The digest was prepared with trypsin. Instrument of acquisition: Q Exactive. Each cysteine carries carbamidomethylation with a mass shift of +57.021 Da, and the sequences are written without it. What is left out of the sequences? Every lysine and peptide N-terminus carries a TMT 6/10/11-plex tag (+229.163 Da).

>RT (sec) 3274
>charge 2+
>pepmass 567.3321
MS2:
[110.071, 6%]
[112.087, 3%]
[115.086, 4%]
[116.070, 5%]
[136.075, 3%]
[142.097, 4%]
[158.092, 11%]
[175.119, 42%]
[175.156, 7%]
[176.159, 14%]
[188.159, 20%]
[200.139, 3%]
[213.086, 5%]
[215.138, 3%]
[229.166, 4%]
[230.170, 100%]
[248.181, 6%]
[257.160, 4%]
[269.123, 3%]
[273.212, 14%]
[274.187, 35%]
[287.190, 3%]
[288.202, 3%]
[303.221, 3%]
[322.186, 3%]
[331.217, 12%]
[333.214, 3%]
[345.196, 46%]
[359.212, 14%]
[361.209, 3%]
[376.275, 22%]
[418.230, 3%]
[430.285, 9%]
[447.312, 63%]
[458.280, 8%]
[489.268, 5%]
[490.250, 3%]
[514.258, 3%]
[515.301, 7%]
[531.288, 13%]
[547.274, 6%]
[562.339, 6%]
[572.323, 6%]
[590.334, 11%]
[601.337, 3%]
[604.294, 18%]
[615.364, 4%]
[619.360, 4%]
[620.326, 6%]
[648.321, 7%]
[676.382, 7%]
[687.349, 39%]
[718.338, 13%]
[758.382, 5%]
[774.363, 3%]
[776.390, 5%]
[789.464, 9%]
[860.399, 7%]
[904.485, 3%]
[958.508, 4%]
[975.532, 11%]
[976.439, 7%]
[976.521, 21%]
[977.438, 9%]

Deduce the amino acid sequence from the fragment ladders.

Precursor record: m/z 567.3321 | charge 2+ | neutral mass 1132.650 Da.

y ladder as read from the C-terminus, with water plus a proton (19.018) as the base:
y1 376.275: +357.257 = K(+229.16)
y2 447.312: +71.037 = A
y3 562.339: +115.027 = maybe D
y4 619.360: +57.021 = G
y5 676.382: +57.022 = G
y6 789.464: +113.082 = L/I
Delta mass, final y ion to intact peptide (MH+): 344.19 = D with the terminal +229.16

b series, N-terminal end first, starting from the mass of a proton (1.007):
b1 345.196: +344.189 = D with the terminal +229.16
b2 458.280: +113.084 = L/I
b3 515.301: +57.021 = G
b4 572.323: +57.022 = G
b5 687.349: +115.026 = maybe D
b6 758.382: +71.033 = A
From the last b ion to the whole peptide (MH+, less water): 357.26 = K(+229.16)

Together the steps give DLGG<115.026>AK, with each open stretch written as its mass. L = Leu or Ile.

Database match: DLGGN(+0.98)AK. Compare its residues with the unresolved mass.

115.026 Da is N(+0.98), whose residues add up to 115.027.
Total: 1132.649 Da calculated, 1132.650 Da from the precursor.

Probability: 99%
Peak annotations: 230.170 = whole tag, 447.312 = y2, 345.196 = b1, 687.349 = b5, 376.275 = y1, 789.464 = y6, 430.285 = a2, 458.280 = b2, 515.301 = b3, 676.382 = y5, 572.323 = b4, 562.339 = y3, 758.382 = b6, 619.360 = y4